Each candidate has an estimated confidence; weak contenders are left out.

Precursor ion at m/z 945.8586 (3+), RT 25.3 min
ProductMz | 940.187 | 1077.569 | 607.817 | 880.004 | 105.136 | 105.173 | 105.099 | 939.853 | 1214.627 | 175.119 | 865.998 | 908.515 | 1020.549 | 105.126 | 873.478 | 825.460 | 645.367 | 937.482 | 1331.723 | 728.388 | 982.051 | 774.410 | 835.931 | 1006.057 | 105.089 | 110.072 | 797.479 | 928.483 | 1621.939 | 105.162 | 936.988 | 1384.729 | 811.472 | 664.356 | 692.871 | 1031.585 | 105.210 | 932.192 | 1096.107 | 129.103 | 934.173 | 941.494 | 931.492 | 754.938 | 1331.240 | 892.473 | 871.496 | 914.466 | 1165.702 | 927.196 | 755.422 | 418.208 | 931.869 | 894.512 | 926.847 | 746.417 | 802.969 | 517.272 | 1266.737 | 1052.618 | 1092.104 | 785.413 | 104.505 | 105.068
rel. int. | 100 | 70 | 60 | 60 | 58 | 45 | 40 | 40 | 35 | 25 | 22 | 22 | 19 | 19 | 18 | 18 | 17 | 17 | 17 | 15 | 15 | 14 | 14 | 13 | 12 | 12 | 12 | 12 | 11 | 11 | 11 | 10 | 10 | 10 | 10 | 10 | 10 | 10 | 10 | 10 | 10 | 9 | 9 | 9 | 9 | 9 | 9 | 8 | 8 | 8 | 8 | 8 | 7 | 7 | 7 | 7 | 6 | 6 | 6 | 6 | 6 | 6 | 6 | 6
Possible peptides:
1. IAALQRGDKVITNAGLHGFVEKVNER (prob. 0.99)
Modifications: none | Elemental formula: C124H207N39O37 | Calculated monoisotopic mass: 2834.5515 Da | Bond coverage: 16 of 25 | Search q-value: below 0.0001 | Protein: Sec translocon accessory complex subunit YajC (Amuc_0275, B2UMR1) | Residues: 61-86 | Species: Akkermansia muciniphila | Observed mass: 2834.554 Da
Labelled peaks: 940.19 is precursor-NH3+++, 1077.57 is y9, 607.82 is y10++, 880.00 is b17++, 939.85 is precursor-H2O+++, 1214.63 is y10, 175.12 is y1, 908.52 is b18++, 1020.55 is y8, 873.48 is y7, 825.46 is b8, 645.37 is y5, 728.39 is y13++, 982.05 is b19++, 774.41 is y6, 835.93 is y15++, 1006.06 is y18++, 110.07 is Imm-H, 1621.94 is b16, 1384.73 is y12, 811.47 is b16++, 664.36 is y11++, 692.87 is y12++, 1031.59 is b20++, 1096.11 is b21++, 754.94 is b15++, 1331.24 is b25++, 892.47 is y16++, 871.50 is b17-NH3++, 1165.70 is b11, 418.21 is y3, 746.42 is b15-NH3++, 802.97 is b16-NH3++, 517.27 is y4, 1266.74 is b12, 1052.62 is b10, 785.41 is y14++

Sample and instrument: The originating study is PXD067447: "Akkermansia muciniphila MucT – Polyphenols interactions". This one is from Akkermansia muciniphila ATCC BAA-835. Recorded for this sample: strain: MucT (ATCC BAA-835); material: cells; medium: basal medium; treatment: vehicle control; time: 21 h. Proteins were subjected to digestion with trypsin. Peptides were fragmented with HCD and the spectra were recorded on Orbitrap Exploris 480.